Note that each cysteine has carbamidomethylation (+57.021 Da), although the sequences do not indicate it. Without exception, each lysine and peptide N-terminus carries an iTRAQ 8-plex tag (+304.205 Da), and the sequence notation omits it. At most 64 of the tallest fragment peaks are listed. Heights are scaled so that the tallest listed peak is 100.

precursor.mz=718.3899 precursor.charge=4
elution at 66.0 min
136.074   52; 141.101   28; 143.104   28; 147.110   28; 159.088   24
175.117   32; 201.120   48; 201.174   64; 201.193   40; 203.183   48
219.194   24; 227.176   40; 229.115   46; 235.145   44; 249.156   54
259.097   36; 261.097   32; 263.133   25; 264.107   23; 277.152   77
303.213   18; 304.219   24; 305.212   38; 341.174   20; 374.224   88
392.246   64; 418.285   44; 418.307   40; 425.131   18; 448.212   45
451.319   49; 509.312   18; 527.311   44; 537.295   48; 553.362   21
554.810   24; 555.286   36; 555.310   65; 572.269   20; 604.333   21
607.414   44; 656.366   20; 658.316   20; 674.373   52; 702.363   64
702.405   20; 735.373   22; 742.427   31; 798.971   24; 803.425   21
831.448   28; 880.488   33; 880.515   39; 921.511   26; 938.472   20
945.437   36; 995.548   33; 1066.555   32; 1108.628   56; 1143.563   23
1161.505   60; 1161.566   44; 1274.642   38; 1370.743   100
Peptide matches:
1. SYFENTDILIYVIDSADRK (99%)
Monoisotopic mass: 2869.5323 Da; Mass error: -0.6 ppm; Explained intensity: 33%; Protein: ADP-ribosylation factor-like protein 3 (Arl3, P37996); Protein positions: 80-98; Taxon: Rattus norvegicus; Order taken from the database: F3-I8, Y11-V12, S15-D17
Peak assignments: immonium Y at 136.074 | tag ion at 305.212 | b(1) at 392.246 | y(1) at 451.319 | a(2) at 527.311 | b(2)-H2O at 537.295 | y(7)^2 at 554.810 | b(2) at 555.310 | y(2) at 607.414 | a(3) at 674.373 | y(10)^2 at 742.427 | y(11)^2 at 798.971 | y(5) at 880.515 | y(6) at 995.548 | y(7) at 1108.628 | b(8) at 1274.642 | y(9) at 1370.743

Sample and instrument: Source organism: Rattus norvegicus. Recorded for this sample: strain: Sprague-Dawley; material: whole brain tissue; time: 24 h after surgery; mixed groups: cecal ligation and puncture sepsis and sham surgery. Digestion enzyme: trypsin. The instrument was TripleTOF 5600.